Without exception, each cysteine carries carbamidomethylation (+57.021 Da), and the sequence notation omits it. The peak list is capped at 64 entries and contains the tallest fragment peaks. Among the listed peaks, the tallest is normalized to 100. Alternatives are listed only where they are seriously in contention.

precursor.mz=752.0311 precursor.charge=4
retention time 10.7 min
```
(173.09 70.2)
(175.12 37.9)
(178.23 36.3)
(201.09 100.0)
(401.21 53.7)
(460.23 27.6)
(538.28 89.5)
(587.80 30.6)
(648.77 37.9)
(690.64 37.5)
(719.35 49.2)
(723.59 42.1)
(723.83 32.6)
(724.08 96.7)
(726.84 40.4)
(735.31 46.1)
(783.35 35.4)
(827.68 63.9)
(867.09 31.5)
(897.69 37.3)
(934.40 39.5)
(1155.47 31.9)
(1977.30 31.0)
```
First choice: AEEGGES[Phospho]EGDAS[Phospho]EKDAKEGGSDGDHPER, 60%
Observed mass: 3004.095 Da
Identified fragments:
- 201.09: b2
- 538.28: y4
- 173.09: a2
- 401.21: y3
- 735.31: y14^2
- 175.12: y1
- 1155.47: y11

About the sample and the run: The origin of the sample is Mus musculus. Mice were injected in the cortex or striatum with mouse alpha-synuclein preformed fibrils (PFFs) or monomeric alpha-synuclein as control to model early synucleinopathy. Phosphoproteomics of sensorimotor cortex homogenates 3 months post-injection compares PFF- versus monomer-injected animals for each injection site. The sample: strain: C57; material: sensorimotor cortex homogenate; treatment: monomeric alpha-synuclein (control); time: 3 months post-injection; extract: phosphopeptide enrichment (PolyMAC). Enzyme: trypsin. Instrument: Orbitrap Fusion Lumos; fragmentation: HCD.